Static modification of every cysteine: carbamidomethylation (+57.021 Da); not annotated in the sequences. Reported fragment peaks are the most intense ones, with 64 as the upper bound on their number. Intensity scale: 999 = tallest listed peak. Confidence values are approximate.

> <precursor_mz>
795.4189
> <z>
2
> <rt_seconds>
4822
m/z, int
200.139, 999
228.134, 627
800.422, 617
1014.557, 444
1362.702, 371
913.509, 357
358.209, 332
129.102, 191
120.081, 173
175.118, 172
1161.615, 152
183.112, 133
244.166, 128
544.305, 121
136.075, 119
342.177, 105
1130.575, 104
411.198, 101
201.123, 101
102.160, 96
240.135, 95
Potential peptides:
#1 NINSFTLGAQSVNPK | 99%
Modified residues: none; Molecular formula: C69H112N20O23; Calculated monoisotopic mass: 1588.8209 Da; Mass error: +1.5 ppm; Cleavages seen: 9 of 14; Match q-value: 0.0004; Observed mass: 1588.823 Da
Peak identities:
* 244.166 = y2
* 358.209 = y3
* 544.305 = y5
* 800.422 = y8
* 913.509 = y9
* 1014.557 = y10
* 1161.615 = y11
* 1362.702 = y13
* 228.134 = b2
* 342.177 = b3
* 129.102 = y1-H2O
* 411.198 = b4-H2O
* 200.139 = a2
* 120.081 = immonium F

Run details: The protein sample was treated with trypsin for digestion. The spectra were recorded on Q Exactive HF.